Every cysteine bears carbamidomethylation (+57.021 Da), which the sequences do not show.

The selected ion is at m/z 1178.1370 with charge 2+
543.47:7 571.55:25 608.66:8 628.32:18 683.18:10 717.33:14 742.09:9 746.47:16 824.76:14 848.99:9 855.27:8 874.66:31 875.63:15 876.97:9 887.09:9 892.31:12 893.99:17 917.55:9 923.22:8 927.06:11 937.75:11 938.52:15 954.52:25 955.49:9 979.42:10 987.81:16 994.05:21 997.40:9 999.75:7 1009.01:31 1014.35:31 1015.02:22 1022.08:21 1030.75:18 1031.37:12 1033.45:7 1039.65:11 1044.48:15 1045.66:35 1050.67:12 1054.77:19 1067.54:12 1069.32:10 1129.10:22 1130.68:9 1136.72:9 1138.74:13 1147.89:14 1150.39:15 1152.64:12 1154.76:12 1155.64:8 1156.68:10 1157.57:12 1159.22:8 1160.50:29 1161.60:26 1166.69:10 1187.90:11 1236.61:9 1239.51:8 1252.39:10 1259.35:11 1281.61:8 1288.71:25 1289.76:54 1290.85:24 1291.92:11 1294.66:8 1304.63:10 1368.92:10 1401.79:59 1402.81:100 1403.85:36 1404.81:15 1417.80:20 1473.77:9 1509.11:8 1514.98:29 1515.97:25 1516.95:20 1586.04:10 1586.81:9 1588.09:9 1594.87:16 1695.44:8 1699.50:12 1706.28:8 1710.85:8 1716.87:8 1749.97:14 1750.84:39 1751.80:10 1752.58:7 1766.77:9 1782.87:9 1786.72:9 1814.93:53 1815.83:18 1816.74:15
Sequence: ITDLVNNAIIDEGLESSPILTK 90%
Modified residues: none | Calculated mass: 2354.2581 Da | Explained intensity: 21% | Bonds covered: 8 of 21 | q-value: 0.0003 | Residues whose order the peaks leave open: I1-N7, D11-E12, E15-S17, P18-K22
Ion assignments: y13 = 1401.79 | y8 = 874.66 | y14 = 1514.98 | y14 13C = 1515.97 | y5 = 571.55 | b9 = 954.52 | y12 = 1288.71 | y9 = 987.81 | y8 13C = 875.63 | y10 = 1044.48 | b10 = 1067.54 | b10-17 = 1050.67 | a10 = 1039.65 | b13 = 1368.92 | y15 = 1586.04 | y11-17 = 1156.68 | b9 13C = 955.49 | b12-17 = 1294.66

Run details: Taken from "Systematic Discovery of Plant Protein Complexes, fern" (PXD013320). Taxon: Ceratopteris richardii. Digestion: trypsin. Spectra were acquired on Orbitrap Fusion. Fragment tolerance: 0.5 m/z.